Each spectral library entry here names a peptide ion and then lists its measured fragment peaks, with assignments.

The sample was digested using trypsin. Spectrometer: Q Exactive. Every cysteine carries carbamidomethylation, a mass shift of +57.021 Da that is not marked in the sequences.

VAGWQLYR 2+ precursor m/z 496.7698
101.071  115 imm(Q)
102.055  95
110.071  139
112.087  21 imm(R-NH3)
113.071  29
115.087  73
120.081  192
129.067  23 int(AG)
129.103  164
130.087  24
132.081  67
136.075  87 imm(Y)
141.066  28
143.083  23
143.118  561 a2
147.113  40
156.077  31
158.092  33 y1-NH3
159.092  270 imm(W)
159.113  77
170.061  24
171.113  314 b2
173.055  72
173.091  30
175.119  370 y1
183.112  27
183.150  29
184.072  46
185.165  26
187.087  38
187.108  28
193.109  23
201.087  22
201.123  30
202.083  41
216.113  121 int(GW-CO)
227.115  28
228.134  82 b3
244.108  101 int(GW)
255.109  47
273.119  88
315.144  83 int(WQ)
321.156  85 y2-NH3
338.182  120 y2
365.139  41
372.166  114 int(GWQ)
384.150  41
386.221  27
393.222  91
402.158  23
413.699  30
434.239  30 y3-NH3
435.695  31
451.265  174 y3
485.251  25 int(GWQL)
492.292  151
508.274  31
551.261  83
561.312  32 y4-H2O
562.300  99 y4-NH3
579.326  409 y4
591.364  182
595.387  44
704.398  26
715.354  40
720.407  221
765.392  134
791.435  34
805.398  26 y6-NH3
822.426  999 y6
893.463  631 y7
Probability correct: 99%